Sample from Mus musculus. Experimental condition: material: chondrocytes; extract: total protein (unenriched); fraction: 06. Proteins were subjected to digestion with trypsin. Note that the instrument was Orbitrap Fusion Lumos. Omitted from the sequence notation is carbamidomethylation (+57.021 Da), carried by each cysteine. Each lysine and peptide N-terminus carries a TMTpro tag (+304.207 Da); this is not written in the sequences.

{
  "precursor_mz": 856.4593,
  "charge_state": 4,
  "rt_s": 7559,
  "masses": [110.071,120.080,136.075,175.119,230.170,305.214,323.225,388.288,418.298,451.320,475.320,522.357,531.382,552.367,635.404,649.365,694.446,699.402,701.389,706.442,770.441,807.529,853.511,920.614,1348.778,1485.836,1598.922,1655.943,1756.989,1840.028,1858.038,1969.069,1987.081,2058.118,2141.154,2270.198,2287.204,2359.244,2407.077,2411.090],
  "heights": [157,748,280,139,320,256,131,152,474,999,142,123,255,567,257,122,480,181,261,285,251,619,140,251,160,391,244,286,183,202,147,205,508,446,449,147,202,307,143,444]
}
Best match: ILYLINQGEHLGTTEATEAFFAM(+15.99)TK
Confidence in the match: confident
Elemental formula: C143[13C]14H246N32[15N]4O46S
Theoretical neutral mass: 3421.8089 Da
Precursor error: -0.2 ppm
Intensity explained: 82%
Protein's organism: Mus musculus
Neutral mass: 3421.808 Da
Residues the ladder does not order: N6-E9, T17-A19
Annotation: y1 (451.320), y2 (552.367), y3 (699.402), y4 (770.441), b1 (418.298), b2 (531.382), b3 (694.446), b4 (807.529), b5 (920.614), b9 (1348.778), b10 (1485.836), b11 (1598.922), b12 (1655.943), b13 (1756.989), b14 (1858.038), b15 (1987.081), b16 (2058.118), b19 (2359.244), y3-CH4SO (635.404), y4-CH4SO (706.442), y5-CH4SO (853.511), b14-H2O (1840.028), b15-H2O (1969.069), b17-H2O (2141.154), b18-H2O (2270.198), Imm-H (110.071), Imm-F (120.080), Imm-Y (136.075), cleaved tag (305.214)